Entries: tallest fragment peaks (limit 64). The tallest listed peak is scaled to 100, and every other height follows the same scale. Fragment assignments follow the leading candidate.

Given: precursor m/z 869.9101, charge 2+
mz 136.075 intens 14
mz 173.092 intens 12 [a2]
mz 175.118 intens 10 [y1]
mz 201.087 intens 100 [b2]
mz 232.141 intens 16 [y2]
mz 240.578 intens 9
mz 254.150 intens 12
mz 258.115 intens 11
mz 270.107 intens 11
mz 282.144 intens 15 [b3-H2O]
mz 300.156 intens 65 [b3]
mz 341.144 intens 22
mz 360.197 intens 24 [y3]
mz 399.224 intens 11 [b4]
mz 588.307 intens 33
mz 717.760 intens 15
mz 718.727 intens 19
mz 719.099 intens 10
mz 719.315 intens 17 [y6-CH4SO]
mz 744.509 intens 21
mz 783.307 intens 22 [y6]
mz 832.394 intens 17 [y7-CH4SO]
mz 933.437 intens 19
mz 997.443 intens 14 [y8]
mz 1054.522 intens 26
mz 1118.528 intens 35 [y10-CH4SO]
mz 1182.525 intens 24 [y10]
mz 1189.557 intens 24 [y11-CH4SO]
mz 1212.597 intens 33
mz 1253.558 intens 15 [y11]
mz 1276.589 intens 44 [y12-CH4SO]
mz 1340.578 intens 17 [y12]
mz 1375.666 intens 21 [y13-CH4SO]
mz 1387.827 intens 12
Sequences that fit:
1) EAVVSAGQTIM[+15.9949]M[+15.9949]EQGR (confident, 99%)
Formula: C69H119N21O27S2
Calculated mass: 1737.8026 Da
Precursor mass error: +1.8 ppm
Residues whose order the peaks leave open: E1-A2, G7-Q8, T9-I10, M11-E13

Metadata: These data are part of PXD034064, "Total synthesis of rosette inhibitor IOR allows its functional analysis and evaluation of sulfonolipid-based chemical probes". Proteins were subjected to digestion with trypsin.